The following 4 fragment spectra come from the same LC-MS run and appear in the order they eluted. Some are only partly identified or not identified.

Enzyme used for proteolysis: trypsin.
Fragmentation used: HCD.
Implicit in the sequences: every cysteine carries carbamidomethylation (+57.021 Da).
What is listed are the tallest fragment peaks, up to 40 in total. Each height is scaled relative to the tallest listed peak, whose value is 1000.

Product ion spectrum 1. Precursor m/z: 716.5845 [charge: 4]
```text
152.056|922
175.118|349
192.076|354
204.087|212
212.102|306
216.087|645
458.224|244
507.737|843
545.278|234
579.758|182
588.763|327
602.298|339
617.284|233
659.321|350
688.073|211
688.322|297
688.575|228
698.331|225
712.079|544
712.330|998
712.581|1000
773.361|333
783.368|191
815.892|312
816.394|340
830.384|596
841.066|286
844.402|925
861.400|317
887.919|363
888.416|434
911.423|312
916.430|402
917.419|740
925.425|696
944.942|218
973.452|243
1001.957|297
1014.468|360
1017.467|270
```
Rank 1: GPPGPVGPPGSNGPVGEP[+15.9949]GPEGP[+15.9949]AGNDGTPGR
Confidence in the match: very low, 20%
Alternatives: GPPGPVGPP[+15.9949]GSNGPVGEPGPEGP[+15.9949]AGNDGTPGR [very low, 10%]
The peaks do not settle the modification site.
Neutral mass: 2862.309 Da
Matched peaks, assuming the first: 175.118 -> y(1) | 507.737 -> y(11)^2+ | 602.298 -> y(6) | 698.331 -> y(7)-H2O | 712.079 -> parent-H2O^4+ | 712.330 -> parent-NH3^4+ | 712.581 -> parent-NH3^4+ M+1 | 773.361 -> y(8) | 844.402 -> y(9) | 887.919 -> y(19)-H2O^2+ | 888.416 -> y(19)-NH3^2+ | 916.430 -> y(20)-H2O^2+ | 925.425 -> y(20)^2+ | 973.452 -> y(21)-H2O^2+ | 1014.468 -> y(11)

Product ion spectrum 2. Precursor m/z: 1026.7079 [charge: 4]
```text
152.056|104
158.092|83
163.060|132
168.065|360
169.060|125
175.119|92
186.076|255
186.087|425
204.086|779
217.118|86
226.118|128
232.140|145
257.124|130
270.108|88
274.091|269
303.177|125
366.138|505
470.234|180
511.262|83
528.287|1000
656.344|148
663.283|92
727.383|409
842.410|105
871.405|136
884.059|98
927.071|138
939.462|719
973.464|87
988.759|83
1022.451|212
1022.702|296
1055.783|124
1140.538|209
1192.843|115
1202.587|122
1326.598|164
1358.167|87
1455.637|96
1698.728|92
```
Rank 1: GAGGQSM[+15.9949]SEAPTGDHAPAPTRMDCYSGQKGHAPCSSVLGR via the M+2 peak
Confidence in the match: very low, 15%
Alternatives: GAGGQSMSEAPTGDHAPAPTRM[+15.9949]DCYSGQKGHAPCSSVLGR via the M+2 peak [very low, 15%]; GAGGQSMSEAP[+15.9949]TGDHAPAPTRMDCYSGQKGHAPCSSVLGR via the M+2 peak [very low, 10%]; GAGGQSMSEAPTGDHAP[+15.9949]APTRMDCYSGQKGHAPCSSVLGR via the M+2 peak [very low, 10%]
The peaks do not settle the modification site.
Neutral mass: 4102.802 Da (M+2 peak)
Matched peaks, assuming the first: 158.092 -> a(3) | 175.119 -> y(1) | 186.087 -> b(3) | 232.140 -> y(2)

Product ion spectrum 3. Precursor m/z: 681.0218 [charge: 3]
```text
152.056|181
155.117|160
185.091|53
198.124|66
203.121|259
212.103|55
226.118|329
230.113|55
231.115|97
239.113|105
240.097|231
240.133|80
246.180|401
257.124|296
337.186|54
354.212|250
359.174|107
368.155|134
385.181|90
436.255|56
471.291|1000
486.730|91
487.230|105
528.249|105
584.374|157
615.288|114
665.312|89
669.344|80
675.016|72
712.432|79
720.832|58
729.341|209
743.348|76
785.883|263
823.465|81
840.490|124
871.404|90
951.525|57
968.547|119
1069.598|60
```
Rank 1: VMQQQQQTTQQQLPQKV
Confidence in the match: very high, 99%
Precursor error: +0.7 ppm
Neutral mass: 2040.044 Da
Matched peaks: 198.124 -> int. PQ-CO | 203.121 -> a(2) | 212.103 -> int. QT-H2O | 226.118 -> int. PQ | 230.113 -> int. QT | 231.115 -> b(2) | 246.180 -> y(2) | 257.124 -> int. QQ | 354.212 -> int. PQK | 359.174 -> b(3) | 385.181 -> int. QQQ | 471.291 -> y(4) | 487.230 -> b(4) | 584.374 -> y(5) | 615.288 -> b(5) | 675.016 -> parent-H2O^3+ | 712.432 -> y(6) | 743.348 -> b(6) | 823.465 -> y(7)-NH3 | 840.490 -> y(7) | 871.404 -> b(7) | 951.525 -> y(8)-NH3 | 968.547 -> y(8) | 1069.598 -> y(9)

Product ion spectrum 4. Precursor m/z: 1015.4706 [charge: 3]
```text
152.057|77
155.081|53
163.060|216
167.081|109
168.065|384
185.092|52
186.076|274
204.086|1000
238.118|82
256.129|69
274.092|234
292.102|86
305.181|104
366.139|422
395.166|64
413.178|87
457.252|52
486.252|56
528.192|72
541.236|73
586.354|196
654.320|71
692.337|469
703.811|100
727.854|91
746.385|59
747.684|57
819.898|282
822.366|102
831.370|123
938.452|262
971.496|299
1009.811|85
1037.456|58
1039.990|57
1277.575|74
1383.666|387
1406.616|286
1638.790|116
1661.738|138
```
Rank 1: TQSHSISSSSFGAEPSAPGGGGSPGACPALGTK
Confidence in the match: high, 90%
Precursor error: -1.4 ppm
Neutral mass: 3043.390 Da
Matched peaks: 155.081 -> int. PG | 167.081 -> int. PS-H2O | 185.092 -> int. PS | 238.118 -> int. PSA-H2O | 256.129 -> int. PSA | 305.181 -> y(3) | 413.178 -> int. PGGGGS | 486.252 -> y(10)^2+ | 541.236 -> b(5) | 586.354 -> y(6) | 654.320 -> b(6) | 692.337 -> y(16)^2+ | 703.811 -> b(14)^2+ | 727.854 -> y(17)^2+ | 746.385 -> y(7) | 819.898 -> y(19)^2+ | 822.366 -> b(17)-H2O^2+ | 831.370 -> b(17)^2+ | 971.496 -> y(10) | 1037.456 -> b(23)^2+ | 1277.575 -> b(13) | 1383.666 -> y(16) | 1406.616 -> b(14) | 1638.790 -> y(19) | 1661.738 -> b(17)